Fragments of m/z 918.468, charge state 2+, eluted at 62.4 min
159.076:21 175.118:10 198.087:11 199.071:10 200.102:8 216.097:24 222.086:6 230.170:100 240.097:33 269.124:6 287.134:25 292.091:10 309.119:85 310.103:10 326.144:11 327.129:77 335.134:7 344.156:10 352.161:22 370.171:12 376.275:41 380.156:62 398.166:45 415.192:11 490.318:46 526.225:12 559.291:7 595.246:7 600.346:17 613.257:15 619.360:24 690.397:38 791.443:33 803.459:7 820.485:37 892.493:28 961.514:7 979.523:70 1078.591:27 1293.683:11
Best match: QQSAQSQVSTTAENK[+229.1629]
How sure: highly likely, 95%
PTMs: a TMT 6/10/11-plex tag on K15
Calculated monoisotopic mass: 1834.9224 Da
Intensity explained: 70%
Bonds covered: 11 of 14
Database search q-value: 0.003
From protein: RNA cytidine acetyltransferase (NAT10, Q9H0A0)
Residues: 433-447
Precursor neutral mass: 1834.921 Da
Order taken from the database: Q1-S3, S6-Q7
Peaks accounted for:
159.076 21 internal SA
175.118 10 ?
198.087 11 internal QS-H2O
199.071 10 ?
200.102 8 internal AQ
216.097 24 internal QS
222.086 6 ?
230.170 100 cleaved tag
240.097 33 b2-NH3
269.124 6 internal QSA-H2O
287.134 25 internal QSA
292.091 10 ?
309.119 85 ?
310.103 10 ?
326.144 11 b3-H2O
327.129 77 b3-NH3
335.134 7 ?
344.156 10 b3
352.161 22 ?
370.171 12 ?
376.275 41 y1
380.156 62 ?
398.166 45 b4-NH3
415.192 11 b4
490.318 46 y2
526.225 12 b5-NH3
559.291 7 ?
595.246 7 ?
600.346 17 ?
613.257 15 b6-NH3
619.360 24 y3
690.397 38 y4
791.443 33 y5
803.459 7 ?
820.485 37 ?
892.493 28 y6
961.514 7 y7-H2O
979.523 70 y7
1078.591 27 y8
1293.683 11 y10

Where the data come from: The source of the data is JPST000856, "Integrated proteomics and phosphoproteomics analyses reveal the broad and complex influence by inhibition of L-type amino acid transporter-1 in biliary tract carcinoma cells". The sample derives from Homo sapiens. The sample: strain: HuCCT1; material: biliary tract cancer cells; extract: whole proteome. Digestion of the proteins employed trypsin. Measurements were performed with Q Exactive as the instrument.